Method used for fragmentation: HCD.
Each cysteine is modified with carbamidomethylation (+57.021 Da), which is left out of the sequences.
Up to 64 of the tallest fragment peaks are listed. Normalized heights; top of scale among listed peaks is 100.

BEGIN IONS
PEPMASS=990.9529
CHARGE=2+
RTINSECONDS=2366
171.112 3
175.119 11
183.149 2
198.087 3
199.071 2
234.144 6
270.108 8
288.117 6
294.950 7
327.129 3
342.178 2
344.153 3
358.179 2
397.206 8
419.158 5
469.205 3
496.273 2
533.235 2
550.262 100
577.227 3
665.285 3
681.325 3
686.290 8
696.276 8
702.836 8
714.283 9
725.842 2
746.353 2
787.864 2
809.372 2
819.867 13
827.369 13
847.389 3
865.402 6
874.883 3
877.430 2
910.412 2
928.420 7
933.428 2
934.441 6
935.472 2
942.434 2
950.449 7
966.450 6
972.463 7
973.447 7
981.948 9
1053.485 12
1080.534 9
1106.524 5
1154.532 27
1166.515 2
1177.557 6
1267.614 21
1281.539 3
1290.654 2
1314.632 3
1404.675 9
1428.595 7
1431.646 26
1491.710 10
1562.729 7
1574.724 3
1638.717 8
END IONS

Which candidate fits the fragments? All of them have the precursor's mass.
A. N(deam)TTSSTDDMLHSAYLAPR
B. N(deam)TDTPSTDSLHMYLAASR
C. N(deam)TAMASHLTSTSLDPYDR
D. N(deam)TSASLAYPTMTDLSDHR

The peptide is N(deam)TAMASHLTSTSLDPYDR (C). Matched b and y ions: 4 for A, 2 for B, 22 for C and 3 for D.

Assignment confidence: confident
Identified fragments:
y_1 +R 175.119
y_4 +PYD 550.262
y_5 +D 665.285
y_7 +SL 865.402
y_8 +T 966.450
y_9 +S 1053.485
y_10 +T 1154.532
y_11 +L 1267.614
y_12 +H 1404.675
y_12(2+) 702.836
y_13 +S 1491.710
y_13(2+) 746.353
y_14 +A 1562.729
y_15(2+) +M 847.389
y_17(2+) +TA 933.428
b_3 +N(deam)TA 288.117
b_4 +M 419.158
b_6 +AS 577.227
b_7 +H 714.283
b_8 +L 827.369
b_9 +T 928.420
b_14 1431.646
y_4-17 533.235
b_2-18 199.071
b_3-18 270.108
b_7-18 696.276
b_8-18 809.372
b_9-18 910.412
a_7 686.290
precursor-18(2+) 981.948